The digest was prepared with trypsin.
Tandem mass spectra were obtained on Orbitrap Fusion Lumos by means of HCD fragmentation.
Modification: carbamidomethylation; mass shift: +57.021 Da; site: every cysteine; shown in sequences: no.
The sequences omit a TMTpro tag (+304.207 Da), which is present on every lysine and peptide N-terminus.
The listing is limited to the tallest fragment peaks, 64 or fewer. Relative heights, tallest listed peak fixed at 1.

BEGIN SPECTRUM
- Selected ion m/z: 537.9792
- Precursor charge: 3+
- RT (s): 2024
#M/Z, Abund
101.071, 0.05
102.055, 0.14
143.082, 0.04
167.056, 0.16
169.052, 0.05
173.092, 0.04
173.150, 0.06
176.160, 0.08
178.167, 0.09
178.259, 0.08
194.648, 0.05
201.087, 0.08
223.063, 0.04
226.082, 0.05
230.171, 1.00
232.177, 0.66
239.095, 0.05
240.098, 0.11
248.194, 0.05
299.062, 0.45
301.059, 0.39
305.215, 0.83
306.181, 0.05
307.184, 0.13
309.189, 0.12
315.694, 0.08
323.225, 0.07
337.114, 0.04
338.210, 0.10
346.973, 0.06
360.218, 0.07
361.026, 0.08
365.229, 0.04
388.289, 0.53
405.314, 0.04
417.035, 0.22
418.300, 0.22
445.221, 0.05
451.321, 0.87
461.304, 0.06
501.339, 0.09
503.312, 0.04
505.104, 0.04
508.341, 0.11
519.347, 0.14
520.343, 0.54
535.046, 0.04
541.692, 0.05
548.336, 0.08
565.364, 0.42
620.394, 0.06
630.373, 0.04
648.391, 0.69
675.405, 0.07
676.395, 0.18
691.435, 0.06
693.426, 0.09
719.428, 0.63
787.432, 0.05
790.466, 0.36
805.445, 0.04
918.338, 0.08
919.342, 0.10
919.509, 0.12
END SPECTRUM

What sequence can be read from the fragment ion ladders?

The precursor's neutral mass is 1610.916 Da, given m/z 537.9792 and charge 3+.

We read the y series from the C-terminus, starting from water plus a proton (19.018):
y1 451.321: +432.303 = K(+304.21)
y2 565.364: +114.043 = N
y3 693.426: +128.062 = Q
What remains between the final y ion and the whole peptide (MH+)? 918.50 = an unread stretch

b ladder, starting at 1.007 for a proton, read from the N-terminus:
b1 418.300: +417.293 = L/I with the terminal +304.21
b2 519.347: +101.047 = T
b3 648.391: +129.044 = E
b4 719.428: +71.037 = A
b5 790.466: +71.038 = A
b6 919.509: +129.043 = E
The last b ion falls 674.40 short of MH+ minus water, which corresponds to an unread stretch

Result: LTEAAEQNK, 1610.912 Da (calculated). Caveat: nothing in these steps tells L from I.

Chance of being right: 99%
Fragment ions:
| m/z | ion |
|---|---|
| 451.321 | y1 |
| 565.364 | y2 |
| 693.426 | y3 |
| 418.300 | b1 |
| 519.347 | b2 |
| 648.391 | b3 |
| 719.428 | b4 |
| 790.466 | b5 |
| 919.509 | b6 |
| 548.336 | y2-NH3 |
| 676.395 | y3-NH3 |
| 805.445 | y4-NH3 |
| 501.339 | b2-H2O |
| 620.394 | a3 |
| 691.435 | a4 |
| 101.071 | imm Q |
| 102.055 | imm E |
| 305.215 | intact tag |